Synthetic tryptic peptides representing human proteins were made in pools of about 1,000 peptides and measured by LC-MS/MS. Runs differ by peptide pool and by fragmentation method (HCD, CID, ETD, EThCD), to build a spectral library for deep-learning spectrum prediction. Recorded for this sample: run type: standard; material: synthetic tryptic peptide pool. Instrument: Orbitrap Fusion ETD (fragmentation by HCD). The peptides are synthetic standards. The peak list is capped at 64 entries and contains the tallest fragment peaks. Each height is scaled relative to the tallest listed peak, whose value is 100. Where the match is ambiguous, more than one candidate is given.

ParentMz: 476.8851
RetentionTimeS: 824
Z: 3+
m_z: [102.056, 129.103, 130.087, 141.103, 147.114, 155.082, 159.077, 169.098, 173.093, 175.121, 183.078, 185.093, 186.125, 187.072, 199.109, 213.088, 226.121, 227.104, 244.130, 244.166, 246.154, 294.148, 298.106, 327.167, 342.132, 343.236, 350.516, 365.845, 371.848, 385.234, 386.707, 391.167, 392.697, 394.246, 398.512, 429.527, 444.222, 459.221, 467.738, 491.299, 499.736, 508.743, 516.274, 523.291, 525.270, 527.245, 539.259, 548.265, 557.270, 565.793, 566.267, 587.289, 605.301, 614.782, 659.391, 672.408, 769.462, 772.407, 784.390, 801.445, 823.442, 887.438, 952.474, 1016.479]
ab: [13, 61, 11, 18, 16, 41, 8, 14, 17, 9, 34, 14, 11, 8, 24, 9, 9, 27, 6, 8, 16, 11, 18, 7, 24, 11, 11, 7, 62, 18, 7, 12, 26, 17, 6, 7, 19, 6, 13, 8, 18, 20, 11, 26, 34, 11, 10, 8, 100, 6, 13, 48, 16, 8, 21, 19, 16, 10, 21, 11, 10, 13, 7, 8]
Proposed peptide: no reliable match
Measured neutral mass: 1427.633 Da